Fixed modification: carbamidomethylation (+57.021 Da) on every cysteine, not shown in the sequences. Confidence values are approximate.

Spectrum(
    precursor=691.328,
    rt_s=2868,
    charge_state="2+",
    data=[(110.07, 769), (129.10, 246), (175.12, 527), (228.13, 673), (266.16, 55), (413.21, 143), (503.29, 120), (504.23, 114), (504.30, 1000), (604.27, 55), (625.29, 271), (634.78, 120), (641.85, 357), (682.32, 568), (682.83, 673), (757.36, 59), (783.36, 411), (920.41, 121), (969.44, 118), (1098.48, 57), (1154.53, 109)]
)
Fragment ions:
413.21 y3
625.29 y5
783.36 y7
920.41 y8
504.23 y9 2+
1154.53 y10
634.78 y11 2+
228.13 b2
757.36 b7
969.44 b9
1098.48 b10
129.10 y1-H2O
266.16 y2-H2O
682.32 p-H2O 2+
682.83 p-NH3 2+
110.07 immonium H
Proposed sequence: LNFSHGTPDEHK
Certainty: 99%
PTMs: none
Elemental formula: C60H88N18O20
Calculated monoisotopic mass: 1380.6422 Da
Share of listed intensity explained: 69%
Cleavages seen: 8 of 11
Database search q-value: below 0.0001
From protein: Pyruvate kinase (pykA, Q88N54)
Protein positions: 35-46
Protein's organism: Pseudomonas putida
Observed mass: 1380.641 Da
Residues the ladder does not order: G6-T7, P8-D9, H11-K12

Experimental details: Origin (species): Pseudomonas putida KT2440. Recorded for this sample: strain: PaW85 (KT2440 isogenic); material: whole cells; genotype: wild type; medium: M9 glucose + casamino acids; time: mid-log phase. Proteins were proteolysed with trypsin. Instrument = LTQ Orbitrap XL.